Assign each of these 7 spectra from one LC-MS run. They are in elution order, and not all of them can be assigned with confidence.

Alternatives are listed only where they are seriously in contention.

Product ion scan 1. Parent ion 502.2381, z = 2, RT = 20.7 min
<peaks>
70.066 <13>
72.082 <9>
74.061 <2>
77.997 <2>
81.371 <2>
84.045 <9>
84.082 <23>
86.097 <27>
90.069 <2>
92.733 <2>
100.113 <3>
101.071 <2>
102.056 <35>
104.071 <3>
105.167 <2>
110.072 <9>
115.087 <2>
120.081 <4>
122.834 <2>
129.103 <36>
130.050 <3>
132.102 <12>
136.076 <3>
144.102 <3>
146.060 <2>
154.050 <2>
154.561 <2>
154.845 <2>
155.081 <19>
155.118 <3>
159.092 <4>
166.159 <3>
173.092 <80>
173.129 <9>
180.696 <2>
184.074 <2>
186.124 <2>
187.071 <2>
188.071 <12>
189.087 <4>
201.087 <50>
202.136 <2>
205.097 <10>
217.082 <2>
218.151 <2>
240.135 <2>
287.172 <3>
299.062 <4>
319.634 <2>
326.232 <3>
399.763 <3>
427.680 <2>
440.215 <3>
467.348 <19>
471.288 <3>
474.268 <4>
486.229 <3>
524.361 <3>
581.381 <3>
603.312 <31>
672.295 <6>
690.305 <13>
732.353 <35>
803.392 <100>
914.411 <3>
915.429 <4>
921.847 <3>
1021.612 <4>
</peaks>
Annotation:
mz,ion
84.045,imm. E-H2O
86.097,imm. L/I
102.056,imm. E
132.102,y1
173.092,a2
187.071,internal-GE
201.087,b2
474.268,y4
486.229,internal-AEER
603.312,y5
732.353,y6
803.392,y7
Proposed peptide: AEAEERGEL - very likely, 90%
Calculated mass: 1002.4618 Da | Error: -0.2 ppm | Matched intensity: 57%

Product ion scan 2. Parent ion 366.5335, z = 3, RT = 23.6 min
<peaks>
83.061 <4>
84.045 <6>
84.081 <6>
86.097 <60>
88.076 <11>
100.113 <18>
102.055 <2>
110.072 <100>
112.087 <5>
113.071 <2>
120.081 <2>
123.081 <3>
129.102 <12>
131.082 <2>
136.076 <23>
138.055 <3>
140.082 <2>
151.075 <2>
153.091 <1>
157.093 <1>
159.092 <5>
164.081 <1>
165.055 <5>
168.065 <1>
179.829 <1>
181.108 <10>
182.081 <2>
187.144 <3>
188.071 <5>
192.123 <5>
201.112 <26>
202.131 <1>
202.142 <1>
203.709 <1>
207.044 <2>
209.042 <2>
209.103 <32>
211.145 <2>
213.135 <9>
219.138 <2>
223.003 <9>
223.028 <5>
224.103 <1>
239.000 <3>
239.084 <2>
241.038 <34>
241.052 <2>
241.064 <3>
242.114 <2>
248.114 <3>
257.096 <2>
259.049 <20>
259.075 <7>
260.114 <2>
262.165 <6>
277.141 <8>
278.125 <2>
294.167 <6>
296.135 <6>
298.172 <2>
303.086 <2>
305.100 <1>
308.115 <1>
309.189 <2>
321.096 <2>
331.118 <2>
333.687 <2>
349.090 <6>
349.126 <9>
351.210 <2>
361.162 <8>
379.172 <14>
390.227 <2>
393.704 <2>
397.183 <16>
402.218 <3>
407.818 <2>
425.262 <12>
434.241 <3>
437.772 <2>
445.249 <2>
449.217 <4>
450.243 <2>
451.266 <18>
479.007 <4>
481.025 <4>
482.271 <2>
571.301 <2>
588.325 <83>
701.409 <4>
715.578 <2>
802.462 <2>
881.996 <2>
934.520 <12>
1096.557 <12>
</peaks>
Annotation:
mz,ion
86.097,imm. L/I
110.072,imm. H
112.087,imm. R-NH3
136.076,imm. Y
181.108,a2
182.081,y1
209.103,b2
278.125,b3-H2O
294.167,internal-HR
296.135,b3
351.210,y5^2
379.172,b4-H2O
393.704,b7-NH3^2
397.183,b4
402.218,b7^2
434.241,y3-NH3
445.249,y7^2
450.243,b8-NH3^2
451.266,y3
571.301,y4-NH3
588.325,y4
701.409,y5
802.462,y6
Proposed peptide: HASTLHRLY - near certain, 99%
Calculated mass: 1096.5778 Da | Error: +0.8 ppm | Matched intensity: 53%

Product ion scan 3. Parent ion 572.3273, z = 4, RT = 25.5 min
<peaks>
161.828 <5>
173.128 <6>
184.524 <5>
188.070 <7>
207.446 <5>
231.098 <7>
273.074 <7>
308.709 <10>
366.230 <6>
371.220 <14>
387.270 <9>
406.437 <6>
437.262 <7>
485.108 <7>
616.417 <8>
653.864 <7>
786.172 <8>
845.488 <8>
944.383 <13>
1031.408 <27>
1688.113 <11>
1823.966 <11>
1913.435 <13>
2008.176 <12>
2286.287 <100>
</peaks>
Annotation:
mz,ion
308.709,y5^2
366.230,y6^2
371.220,b6^2
387.270,y3
616.417,y5
845.488,y7
2286.287,precursor
Proposed peptide: TRRIVDGKVVSETNDTKVLR - very likely, 90%
Calculated mass: 2285.2815 Da | Error: -0.6 ppm | Matched intensity: 49%

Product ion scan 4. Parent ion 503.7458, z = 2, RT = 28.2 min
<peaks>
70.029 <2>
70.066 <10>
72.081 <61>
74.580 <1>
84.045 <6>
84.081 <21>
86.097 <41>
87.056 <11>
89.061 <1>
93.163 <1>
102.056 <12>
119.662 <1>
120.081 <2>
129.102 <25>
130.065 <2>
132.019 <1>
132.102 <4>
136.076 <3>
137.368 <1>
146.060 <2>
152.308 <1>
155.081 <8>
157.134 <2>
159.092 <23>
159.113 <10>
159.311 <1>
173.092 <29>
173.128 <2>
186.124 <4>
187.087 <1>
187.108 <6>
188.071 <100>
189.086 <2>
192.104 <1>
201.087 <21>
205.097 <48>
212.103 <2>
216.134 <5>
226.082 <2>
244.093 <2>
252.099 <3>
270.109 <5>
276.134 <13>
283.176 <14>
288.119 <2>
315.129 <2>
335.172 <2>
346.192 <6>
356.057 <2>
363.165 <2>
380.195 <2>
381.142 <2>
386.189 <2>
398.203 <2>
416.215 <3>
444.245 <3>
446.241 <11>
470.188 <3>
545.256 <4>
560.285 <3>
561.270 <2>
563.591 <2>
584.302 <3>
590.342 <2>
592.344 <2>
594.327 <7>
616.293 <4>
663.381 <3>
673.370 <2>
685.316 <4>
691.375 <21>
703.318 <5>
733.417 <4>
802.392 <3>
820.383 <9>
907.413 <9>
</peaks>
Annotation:
mz,ion
72.081,imm. V
84.045,imm. E-H2O
84.081,imm. K-NH3
102.056,imm. E
159.092,imm. W
159.113,a2
187.087,y1-H2O
187.108,b2
205.097,y1
270.109,internal-EGT-H2O
276.134,y2
288.119,internal-EGT
416.215,internal-KEGT
444.245,b4
584.302,b6-H2O
802.392,b8
820.383,y7
907.413,y8
Proposed peptide: VSKEGTEAW - very likely, 85%
Calculated mass: 1005.4767 Da | Error: +0.3 ppm | Matched intensity: 37%

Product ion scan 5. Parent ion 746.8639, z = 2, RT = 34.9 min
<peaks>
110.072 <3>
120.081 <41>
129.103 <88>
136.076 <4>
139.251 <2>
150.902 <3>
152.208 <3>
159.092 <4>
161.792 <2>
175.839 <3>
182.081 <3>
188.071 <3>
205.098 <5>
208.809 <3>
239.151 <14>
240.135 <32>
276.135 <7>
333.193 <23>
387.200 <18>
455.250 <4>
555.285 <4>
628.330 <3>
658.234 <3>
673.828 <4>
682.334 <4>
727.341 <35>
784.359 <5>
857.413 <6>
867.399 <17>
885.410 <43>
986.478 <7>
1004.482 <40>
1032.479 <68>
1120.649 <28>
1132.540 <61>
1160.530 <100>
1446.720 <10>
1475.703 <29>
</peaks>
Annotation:
mz,ion
120.081,imm. F
159.092,imm. W
205.098,y1
276.135,internal-FQ
333.193,y2
387.200,b3
555.285,b5
673.828,y12-NH3^2
682.334,y12^2
727.341,b7
784.359,b8
857.413,a9
867.399,b9-H2O
885.410,b9
1004.482,a10
1032.479,b10
1132.540,a11
1160.530,b11
Proposed peptide: ETRPAGDGTFQKW - near certain, 99%
Calculated mass: 1491.7106 Da | Error: +1.7 ppm | Matched intensity: 66%

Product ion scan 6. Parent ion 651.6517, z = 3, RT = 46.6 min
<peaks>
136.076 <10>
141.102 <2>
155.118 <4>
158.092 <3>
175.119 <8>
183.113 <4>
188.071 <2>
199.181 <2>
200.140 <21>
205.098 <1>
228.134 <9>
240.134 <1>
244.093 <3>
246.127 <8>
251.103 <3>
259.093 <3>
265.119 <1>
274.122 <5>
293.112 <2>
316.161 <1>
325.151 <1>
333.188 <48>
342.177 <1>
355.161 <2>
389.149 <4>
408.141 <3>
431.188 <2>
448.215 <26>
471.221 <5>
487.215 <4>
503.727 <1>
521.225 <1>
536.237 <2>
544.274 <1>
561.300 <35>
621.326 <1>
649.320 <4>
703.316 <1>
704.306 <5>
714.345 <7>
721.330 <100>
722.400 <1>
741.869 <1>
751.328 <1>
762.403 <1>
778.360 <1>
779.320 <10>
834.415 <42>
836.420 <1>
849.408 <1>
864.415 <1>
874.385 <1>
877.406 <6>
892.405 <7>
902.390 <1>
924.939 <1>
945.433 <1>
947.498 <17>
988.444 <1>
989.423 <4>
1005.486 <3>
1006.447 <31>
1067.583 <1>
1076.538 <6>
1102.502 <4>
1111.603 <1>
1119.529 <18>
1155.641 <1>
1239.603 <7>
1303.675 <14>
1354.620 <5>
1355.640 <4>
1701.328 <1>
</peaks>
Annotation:
mz,ion
136.076,imm. Y
158.092,y1-NH3
175.119,y1
183.113,b2-NH3
200.140,b2
244.093,internal-DQ
265.119,internal-YE-CO
293.112,internal-YE
503.727,b8^2
703.316,y6-H2O
704.306,y6-NH3
714.345,b6
721.330,y6
834.415,y7
877.406,b7
947.498,y8
988.444,b8-H2O
989.423,b8-NH3
1006.447,b8
1076.538,y9
1102.502,b9-NH3
1119.529,b9
1239.603,y10
Proposed peptide: KADRDQYELLCLDNTR - very likely, 90%
Calculated mass: 1951.9422 Da | Error: -4.6 ppm | Matched intensity: 55%

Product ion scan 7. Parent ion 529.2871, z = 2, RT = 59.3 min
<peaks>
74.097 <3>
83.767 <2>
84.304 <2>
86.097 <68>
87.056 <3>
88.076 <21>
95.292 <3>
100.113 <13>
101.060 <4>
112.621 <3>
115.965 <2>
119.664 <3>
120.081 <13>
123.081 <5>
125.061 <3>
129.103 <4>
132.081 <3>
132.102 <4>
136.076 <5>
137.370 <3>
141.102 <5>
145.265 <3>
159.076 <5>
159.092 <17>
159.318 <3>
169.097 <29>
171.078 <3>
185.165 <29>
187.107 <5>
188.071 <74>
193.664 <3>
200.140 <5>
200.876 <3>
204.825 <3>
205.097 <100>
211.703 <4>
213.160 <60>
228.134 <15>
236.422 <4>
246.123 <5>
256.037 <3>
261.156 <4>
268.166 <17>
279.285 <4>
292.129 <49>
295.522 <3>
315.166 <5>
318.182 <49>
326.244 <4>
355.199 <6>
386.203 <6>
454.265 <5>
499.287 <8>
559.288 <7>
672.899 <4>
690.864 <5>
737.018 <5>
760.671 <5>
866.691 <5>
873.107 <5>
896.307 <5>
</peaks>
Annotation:
mz,ion
86.097,imm. L/I
87.056,imm. N
159.076,b2
159.092,imm. W
205.097,y1
268.166,internal-PAV
292.129,y2
315.166,internal-SLN
355.199,internal-PAVS
386.203,b4
499.287,b5
559.288,y5
Proposed peptide: ASLNLPAVSW - likely, 80%

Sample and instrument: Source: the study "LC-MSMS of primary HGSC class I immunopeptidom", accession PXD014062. The sample comes from Homo sapiens. Sample conditions: material: ovarian tumor tissue; clinical group: high-grade serous ovarian carcinoma; extract: MHC class I immunoprecipitated peptides (W6/32). Peptides analyzed as is, no protease digest. Instrument of acquisition: Q Exactive HF.